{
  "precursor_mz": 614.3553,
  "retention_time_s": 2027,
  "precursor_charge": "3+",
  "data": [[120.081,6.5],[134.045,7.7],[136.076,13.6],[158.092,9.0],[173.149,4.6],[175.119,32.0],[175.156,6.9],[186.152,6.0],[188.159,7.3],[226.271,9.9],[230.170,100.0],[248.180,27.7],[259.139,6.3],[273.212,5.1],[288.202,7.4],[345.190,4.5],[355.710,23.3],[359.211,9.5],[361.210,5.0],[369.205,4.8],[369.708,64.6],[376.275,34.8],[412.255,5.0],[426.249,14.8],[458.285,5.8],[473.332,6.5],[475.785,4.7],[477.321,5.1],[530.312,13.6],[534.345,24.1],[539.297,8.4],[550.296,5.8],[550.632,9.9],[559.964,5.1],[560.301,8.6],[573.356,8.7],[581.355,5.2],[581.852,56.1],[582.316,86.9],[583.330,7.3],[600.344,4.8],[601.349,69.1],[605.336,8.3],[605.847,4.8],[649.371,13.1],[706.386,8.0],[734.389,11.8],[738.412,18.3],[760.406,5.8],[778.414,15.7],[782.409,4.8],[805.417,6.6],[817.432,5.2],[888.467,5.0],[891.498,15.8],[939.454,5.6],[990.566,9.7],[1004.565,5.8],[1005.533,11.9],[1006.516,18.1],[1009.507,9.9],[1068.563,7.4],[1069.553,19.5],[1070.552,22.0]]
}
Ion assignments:
376.275  y1
477.321  y2
534.345  y3
649.371  y4
778.414  y5
891.498  y6
990.566  y7
530.312  b3
601.349  b4
738.412  b5
369.708  b5^2
426.249  b6^2
475.785  b7^2
760.406  y5-H2O
273.212  a1
573.356  a4
230.170  intact tag
Ranking:
1) (+229.16)-AQTAHIVLEDGTK(+229.16) (confidence 99%)
Calculated mass: 1840.0460 Da
Error: -1.1 ppm
Bonds covered: 10 of 12
Stretches of unproven order: A1-T3

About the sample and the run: The sample originates from Homo sapiens. Experimental condition: strain: SaOS-2; material: osteosarcoma cells; tmt mix: MST4 overexpression and empty vector control, three replicates each. The protease used was trypsin. Mass spectrometer: Orbitrap Fusion. Fragmentation method: HCD.